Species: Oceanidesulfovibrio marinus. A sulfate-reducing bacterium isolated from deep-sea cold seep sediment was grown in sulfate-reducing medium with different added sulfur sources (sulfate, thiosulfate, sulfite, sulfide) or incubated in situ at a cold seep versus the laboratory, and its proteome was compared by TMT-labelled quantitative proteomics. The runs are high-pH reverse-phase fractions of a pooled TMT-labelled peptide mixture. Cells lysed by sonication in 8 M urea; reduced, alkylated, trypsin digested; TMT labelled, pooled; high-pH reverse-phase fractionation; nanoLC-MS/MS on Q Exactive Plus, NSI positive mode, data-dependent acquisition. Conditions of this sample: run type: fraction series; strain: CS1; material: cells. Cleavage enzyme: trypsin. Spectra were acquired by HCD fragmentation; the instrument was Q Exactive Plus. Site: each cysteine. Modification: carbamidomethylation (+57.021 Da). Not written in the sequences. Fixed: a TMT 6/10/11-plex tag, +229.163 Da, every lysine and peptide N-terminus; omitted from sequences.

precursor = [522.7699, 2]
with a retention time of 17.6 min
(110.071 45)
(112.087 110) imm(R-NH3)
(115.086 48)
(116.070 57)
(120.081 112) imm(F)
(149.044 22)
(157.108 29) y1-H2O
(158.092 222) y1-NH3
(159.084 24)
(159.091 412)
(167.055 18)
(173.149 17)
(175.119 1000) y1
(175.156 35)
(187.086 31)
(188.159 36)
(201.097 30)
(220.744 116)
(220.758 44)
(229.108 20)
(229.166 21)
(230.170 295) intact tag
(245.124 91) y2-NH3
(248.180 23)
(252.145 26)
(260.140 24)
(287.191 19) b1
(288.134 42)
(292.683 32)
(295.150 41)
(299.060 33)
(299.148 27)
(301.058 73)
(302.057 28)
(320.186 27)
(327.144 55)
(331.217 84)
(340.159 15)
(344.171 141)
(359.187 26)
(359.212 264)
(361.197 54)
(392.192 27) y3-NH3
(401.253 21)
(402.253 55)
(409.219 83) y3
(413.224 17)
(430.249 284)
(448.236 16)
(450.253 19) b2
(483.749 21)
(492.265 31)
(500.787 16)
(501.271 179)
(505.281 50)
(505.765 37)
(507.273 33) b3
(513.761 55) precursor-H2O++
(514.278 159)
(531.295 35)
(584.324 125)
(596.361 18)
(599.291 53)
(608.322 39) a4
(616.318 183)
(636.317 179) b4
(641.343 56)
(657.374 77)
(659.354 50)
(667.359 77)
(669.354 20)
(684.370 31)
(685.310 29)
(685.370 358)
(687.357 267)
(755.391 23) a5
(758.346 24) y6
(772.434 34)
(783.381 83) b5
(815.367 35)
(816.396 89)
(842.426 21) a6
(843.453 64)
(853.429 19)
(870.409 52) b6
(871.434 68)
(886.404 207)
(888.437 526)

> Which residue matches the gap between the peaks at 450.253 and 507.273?
Difference 57.020, in line with glycine (G) (residue mass 57.021).

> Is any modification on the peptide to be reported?
No, none.

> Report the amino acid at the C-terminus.
Residue: arginine (R).

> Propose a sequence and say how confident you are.
GYGEFSR - strong

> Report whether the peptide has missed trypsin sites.
There are none.